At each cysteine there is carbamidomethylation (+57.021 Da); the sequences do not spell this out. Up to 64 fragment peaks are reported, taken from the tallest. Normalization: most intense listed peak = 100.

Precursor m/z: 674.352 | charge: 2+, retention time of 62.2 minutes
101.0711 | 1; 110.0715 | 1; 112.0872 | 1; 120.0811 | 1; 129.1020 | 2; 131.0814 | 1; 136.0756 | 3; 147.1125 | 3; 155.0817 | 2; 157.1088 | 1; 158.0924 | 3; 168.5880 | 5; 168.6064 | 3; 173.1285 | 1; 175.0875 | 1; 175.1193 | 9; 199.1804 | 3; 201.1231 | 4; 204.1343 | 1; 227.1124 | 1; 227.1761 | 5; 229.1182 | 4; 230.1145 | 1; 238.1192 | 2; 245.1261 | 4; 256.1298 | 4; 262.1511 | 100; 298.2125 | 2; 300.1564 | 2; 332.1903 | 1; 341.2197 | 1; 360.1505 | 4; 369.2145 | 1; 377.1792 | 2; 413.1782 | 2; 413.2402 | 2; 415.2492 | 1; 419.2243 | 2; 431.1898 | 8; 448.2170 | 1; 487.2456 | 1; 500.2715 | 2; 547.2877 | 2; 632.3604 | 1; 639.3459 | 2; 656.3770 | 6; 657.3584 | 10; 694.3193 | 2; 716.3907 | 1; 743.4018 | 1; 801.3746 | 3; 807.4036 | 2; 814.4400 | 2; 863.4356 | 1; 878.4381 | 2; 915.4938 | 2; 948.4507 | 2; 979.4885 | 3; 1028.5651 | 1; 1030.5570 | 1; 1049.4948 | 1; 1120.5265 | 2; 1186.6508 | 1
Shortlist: {"PGTLTALM[+15.9949]GASGAGK": "highly likely"}
Molecular formula: C56H98N16O20S
Theoretical neutral mass: 1346.6864 Da
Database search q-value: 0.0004
Neutral mass: 1346.689 Da
Stretches of unproven order: P1-G2, G9-A10, G12-A13
Matched peaks:
  129.10 y1-18
  147.11 y1
  155.08 b2
  204.13 y2
  238.12 b3-18
  256.13 b3
  332.19 y4
  341.22 a4
  369.21 b4
  419.22 y5
  547.29 y7
  694.32 y8
  743.40 y9-64
  807.40 y9
  814.44 y10-64
  878.44 y10
  915.49 y11-64
  979.49 y11
  1186.65 y14-64

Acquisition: Proteins were subjected to digestion with trypsin. The spectra were recorded with HCD fragmentation.